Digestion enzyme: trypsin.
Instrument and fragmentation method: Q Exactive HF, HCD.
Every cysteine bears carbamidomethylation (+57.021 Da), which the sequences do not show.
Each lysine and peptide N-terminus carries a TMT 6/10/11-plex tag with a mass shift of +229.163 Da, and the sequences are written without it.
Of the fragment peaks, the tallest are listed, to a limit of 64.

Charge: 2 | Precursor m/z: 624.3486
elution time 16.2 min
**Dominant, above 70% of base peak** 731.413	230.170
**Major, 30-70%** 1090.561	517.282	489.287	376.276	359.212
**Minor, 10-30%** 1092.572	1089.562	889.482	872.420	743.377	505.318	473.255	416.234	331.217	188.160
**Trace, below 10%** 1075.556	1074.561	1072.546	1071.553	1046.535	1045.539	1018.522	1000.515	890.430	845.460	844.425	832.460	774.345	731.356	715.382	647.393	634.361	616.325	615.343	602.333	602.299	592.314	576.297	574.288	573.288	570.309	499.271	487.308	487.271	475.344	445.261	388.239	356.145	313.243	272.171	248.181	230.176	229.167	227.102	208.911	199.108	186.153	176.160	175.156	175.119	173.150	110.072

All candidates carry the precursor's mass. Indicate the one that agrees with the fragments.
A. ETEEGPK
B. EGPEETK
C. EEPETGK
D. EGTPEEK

Candidate D.

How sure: 99%
Peak assignments: 199.108 int. TP, 227.102 int. PE, 230.170 tag ion, 331.217 a1, 356.145 int. PEE, 359.212 b1, 376.276 y1, 388.239 a2, 416.234 b2, 487.308 y2-H2O, 489.287 a3, 499.271 b3-H2O, 505.318 y2, 517.282 b3, 615.343 parent-H2O++, 634.361 y3, 715.382 a5, 731.413 y4, 743.377 b5, 832.460 y5, 844.425 a6, 872.420 b6, 889.482 y6